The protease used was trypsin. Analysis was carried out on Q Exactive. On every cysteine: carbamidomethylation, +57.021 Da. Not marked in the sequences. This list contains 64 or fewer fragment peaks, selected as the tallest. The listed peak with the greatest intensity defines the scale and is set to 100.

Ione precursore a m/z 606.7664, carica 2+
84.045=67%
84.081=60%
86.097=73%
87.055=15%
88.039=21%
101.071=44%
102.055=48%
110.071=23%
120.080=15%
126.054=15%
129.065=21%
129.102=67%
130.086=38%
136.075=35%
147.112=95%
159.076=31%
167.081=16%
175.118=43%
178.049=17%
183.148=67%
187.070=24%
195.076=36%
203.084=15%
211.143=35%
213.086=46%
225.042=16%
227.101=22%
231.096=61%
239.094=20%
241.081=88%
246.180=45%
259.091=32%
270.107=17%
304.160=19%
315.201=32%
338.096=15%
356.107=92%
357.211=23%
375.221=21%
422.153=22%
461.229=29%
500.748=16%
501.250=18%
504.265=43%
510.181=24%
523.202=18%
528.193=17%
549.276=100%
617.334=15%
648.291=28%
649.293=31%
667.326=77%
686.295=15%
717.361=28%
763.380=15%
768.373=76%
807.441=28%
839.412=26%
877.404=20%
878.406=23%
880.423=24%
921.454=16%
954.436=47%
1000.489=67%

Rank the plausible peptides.
1) EEDATYEEVK (confidence 99%)

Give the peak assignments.
84.045,imm E-H2O
84.081,imm K-NH3
88.039,imm D
102.055,a1+
129.102,y1-H2O+
130.086,y1-NH3+
136.075,imm Y
147.112,y1+
231.096,a2+
241.081,b2-H2O+
246.180,y2+
259.091,b2+
356.107,b3-H2O+
357.211,y3-H2O+
375.221,y3+
422.153,internal YEE
504.265,y4+
523.202,internal TYEE
528.193,b5-H2O+
667.326,y5+
768.373,y6+
839.412,y7+
954.436,y8+